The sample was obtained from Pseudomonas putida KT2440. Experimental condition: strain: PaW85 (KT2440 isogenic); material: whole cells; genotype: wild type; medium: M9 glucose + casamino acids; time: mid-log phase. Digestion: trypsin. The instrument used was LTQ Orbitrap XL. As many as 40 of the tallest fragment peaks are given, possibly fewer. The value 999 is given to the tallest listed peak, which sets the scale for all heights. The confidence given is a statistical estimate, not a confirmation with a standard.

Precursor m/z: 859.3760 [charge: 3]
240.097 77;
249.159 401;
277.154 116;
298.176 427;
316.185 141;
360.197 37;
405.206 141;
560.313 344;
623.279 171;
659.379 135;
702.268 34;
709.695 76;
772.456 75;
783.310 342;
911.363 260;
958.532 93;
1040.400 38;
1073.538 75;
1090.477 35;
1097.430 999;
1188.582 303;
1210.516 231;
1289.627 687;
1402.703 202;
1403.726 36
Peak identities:
- 249.159: a2
- 277.154: b2
- 405.206: y3
- 623.279: y5
- 783.310: y6
- 911.363: y7
- 1040.400: y8
- 1097.430: y9
- 1210.516: y10
Ranked matches:
1. IYPYDENTLEQLGEQC[+57.0215]SMTER - 90%
Modifications: carbamidomethylation on C16; Molecular formula: C108H166N28O41S2; Theoretical neutral mass: 2575.1207 Da; Precursor mass error: -5.6 ppm; Intensity explained: 49%; Source protein: Ribonuclease R (rnr, Q88DE6)